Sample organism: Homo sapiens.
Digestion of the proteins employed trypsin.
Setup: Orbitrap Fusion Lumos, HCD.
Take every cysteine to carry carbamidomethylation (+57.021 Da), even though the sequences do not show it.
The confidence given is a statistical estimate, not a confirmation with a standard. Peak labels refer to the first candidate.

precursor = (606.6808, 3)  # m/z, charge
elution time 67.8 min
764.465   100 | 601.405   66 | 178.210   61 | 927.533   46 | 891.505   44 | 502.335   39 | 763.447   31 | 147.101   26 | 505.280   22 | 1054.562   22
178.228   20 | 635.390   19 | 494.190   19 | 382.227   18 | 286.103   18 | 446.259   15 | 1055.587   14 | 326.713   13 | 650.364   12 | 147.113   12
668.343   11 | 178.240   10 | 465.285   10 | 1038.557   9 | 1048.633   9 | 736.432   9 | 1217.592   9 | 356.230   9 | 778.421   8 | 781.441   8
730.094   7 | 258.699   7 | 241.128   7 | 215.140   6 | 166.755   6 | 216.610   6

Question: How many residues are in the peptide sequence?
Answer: Length: 14 residues.

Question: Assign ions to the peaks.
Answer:
147.113 → y1
502.335 → y3
601.405 → y4
764.465 → y5
927.533 → y6
1055.587 → y7
215.140 → b2
465.285 → b4
635.390 → b6
763.447 → b7
382.227 → b7++
891.505 → b8
446.259 → b8++
1054.562 → b9
1038.557 → y7-NH3
356.230 → internal K(gg)L
505.280 → internal YVK(gg)
668.343 → internal YYVK(gg)

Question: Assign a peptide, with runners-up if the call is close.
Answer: LTLHGLQQYYVK(gg)LK (98%)

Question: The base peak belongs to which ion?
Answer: That peak, m/z 764.465, is y5: the last 5 residues (YVKLK), charge 1+.